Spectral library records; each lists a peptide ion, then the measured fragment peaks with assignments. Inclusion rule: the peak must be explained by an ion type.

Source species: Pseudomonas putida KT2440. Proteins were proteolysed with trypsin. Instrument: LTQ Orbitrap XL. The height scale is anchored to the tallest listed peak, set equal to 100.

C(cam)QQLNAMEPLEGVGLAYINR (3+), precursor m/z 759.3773
806.451,100 <y7>
962.540,56 <y9>
340.185,41 <EPL internal>
565.312,34 <y4>
211.143,33 <PL internal>
636.347,33 <y5>
183.149,28 <PL-CO internal>
1091.575,27 <y10>
975.394,24 <b8>
175.120,17 <y1>
749.429,13 <y6>
397.206,11 <PLEG internal>
1301.716,11 <y12>
715.308,10 <b6>
227.102,10 <EP internal>
958.379,5 <b8-NH3>
417.156,5 <b3>
Assignment confidence: 0.99

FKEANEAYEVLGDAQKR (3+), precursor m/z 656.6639
674.356,100 <y6>
787.438,65 <y7>
136.075,30 <immonium Y>
502.310,30 <y4>
846.907,24 <y15²⁺>
1082.470,24 <b9>
886.513,21 <y8>
394.223,15 <y7²⁺>
276.169,13 <b2>
1181.545,12 <b10>
175.119,12 <y1>
1015.543,8 <y9>
790.381,8 <b7>
617.338,8 <y5>
337.682,4 <y6²⁺>
Assignment confidence: 0.99

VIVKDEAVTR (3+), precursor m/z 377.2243
86.097,100 <immonium L/I>
690.340,85 <y6>
185.165,78 <a2>
409.721,49 <y7²⁺>
84.081,36 <immonium K-NH3>
459.255,30 <y8²⁺>
818.436,21 <y7>
575.311,15 <y5>
213.160,14 <b2>
276.168,13 <y2>
446.271,9 <y4>
175.119,9 <y1>
401.209,6 <y7-NH3²⁺>
375.237,6 <y3>
515.800,3 <y9²⁺>
228.170,3 <VK internal>
Assignment confidence: 0.99